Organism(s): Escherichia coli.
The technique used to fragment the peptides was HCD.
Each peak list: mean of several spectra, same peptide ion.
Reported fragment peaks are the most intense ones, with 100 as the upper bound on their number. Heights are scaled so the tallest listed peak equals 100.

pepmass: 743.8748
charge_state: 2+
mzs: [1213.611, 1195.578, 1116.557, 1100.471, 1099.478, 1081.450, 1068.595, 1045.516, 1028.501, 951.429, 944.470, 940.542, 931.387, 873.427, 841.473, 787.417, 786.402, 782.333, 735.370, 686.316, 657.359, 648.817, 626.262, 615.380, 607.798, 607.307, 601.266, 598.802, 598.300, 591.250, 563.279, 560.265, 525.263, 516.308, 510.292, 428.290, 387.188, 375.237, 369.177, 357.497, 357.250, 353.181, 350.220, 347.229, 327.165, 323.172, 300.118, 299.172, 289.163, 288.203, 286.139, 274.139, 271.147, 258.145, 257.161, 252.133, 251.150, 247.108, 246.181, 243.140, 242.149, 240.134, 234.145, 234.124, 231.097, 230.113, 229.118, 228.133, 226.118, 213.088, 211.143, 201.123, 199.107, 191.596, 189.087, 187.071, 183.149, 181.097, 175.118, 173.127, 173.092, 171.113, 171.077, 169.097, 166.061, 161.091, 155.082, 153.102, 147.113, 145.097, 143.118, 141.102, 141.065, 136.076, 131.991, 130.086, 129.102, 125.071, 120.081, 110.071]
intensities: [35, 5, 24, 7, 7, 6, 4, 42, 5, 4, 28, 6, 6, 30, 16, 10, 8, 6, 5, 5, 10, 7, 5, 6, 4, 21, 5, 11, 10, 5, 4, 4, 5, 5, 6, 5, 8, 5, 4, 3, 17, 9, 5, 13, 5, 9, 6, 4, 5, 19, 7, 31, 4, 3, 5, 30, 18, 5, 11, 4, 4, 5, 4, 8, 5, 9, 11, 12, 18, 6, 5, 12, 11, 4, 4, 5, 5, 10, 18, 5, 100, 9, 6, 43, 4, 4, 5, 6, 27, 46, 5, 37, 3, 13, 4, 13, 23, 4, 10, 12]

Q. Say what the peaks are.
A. imm. F at 120.081 | y1-H2O at 129.102 | y1-NH3 at 130.086 | imm. Y at 136.076 | internal PA-CO at 141.102 | a2 at 145.097 | y1 at 147.113 | b2-H2O at 155.082 | internal PA at 169.097 | internal TP-CO at 171.113 | b2 at 173.092 | internal TV-CO at 173.127 | internal TP-H2O at 181.097 | internal TP at 199.107 | internal TV at 201.123 | y2 at 246.181 | b3 at 274.139 | y3 at 347.229 | b4-H2O at 353.181 | y4 at 510.292 | b6-H2O at 525.263 | y11-H2O²⁺ at 598.300 | y11-H2O²⁺ 13C at 598.802 | y11²⁺ at 607.307 | y11²⁺ 13C at 607.798 | y5 at 657.359 | y6 at 786.402 | y7 at 873.427 | y8 at 944.470 | y9-NH3 at 1028.501 | y9 at 1045.516 | y10 at 1116.557 | y11 at 1213.611

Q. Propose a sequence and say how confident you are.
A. TATPATASQ[Deamidated]FYTVK
How sure: 99%

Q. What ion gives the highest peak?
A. The annotation at m/z 173.092 is b2, which stands for the first 2 residues (TA), charge 1+.